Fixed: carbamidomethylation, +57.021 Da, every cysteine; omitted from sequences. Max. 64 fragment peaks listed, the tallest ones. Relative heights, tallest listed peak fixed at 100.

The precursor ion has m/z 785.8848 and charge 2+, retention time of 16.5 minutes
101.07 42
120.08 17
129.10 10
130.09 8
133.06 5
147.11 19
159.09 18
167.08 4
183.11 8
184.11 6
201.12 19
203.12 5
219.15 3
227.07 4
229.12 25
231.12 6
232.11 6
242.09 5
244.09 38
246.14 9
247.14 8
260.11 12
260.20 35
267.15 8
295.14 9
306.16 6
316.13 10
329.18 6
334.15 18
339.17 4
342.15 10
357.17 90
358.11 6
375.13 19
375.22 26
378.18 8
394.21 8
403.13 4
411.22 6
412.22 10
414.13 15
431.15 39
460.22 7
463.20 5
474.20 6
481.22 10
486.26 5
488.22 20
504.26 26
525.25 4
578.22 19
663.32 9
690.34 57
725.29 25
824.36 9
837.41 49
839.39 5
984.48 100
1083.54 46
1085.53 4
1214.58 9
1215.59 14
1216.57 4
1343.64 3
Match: LDQMVFFWEDIK (0.99)
PTMs: none
Elemental formula: C75H107N15O20S
Precursor mass error: +0.8 ppm
Explained intensity: 85%
Bond coverage: 10 of 11
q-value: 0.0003
Precursor neutral mass: 1569.755 Da
What each peak is:
immonium Q: 101.07
immonium F: 120.08
y1-H2O: 129.10
y1-NH3: 130.09
y1: 147.11
immonium W: 159.09
a2: 201.12
int. MV-CO: 203.12
int. VF-CO: 219.15
b2: 229.12
int. MV: 231.12
int. QM-CO: 232.11
int. DQ: 244.09
int. VF: 247.14
int. QM: 260.11
y2: 260.20
int. FF-CO: 267.15
int. FF: 295.14
int. FW-CO: 306.16
int. WE: 316.13
a3: 329.18
int. FW: 334.15
b3-H2O: 339.17
b3: 357.17
int. DQM: 375.13
y3: 375.22
int. MVF: 378.18
int. VFF: 394.21
int. WED: 431.15
a4: 460.22
int. FWE: 463.20
int. DQMV: 474.20
int. FFW: 481.22
y4-H2O: 486.26
b4: 488.22
y4: 504.26
int. MVFF: 525.25
int. FWED: 578.22
y10-NH3^2: 663.32
y5: 690.34
y6: 837.41
y7: 984.48
y8: 1083.54
y9: 1214.58

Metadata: Digest: trypsin. Measured on Orbitrap Fusion Lumos.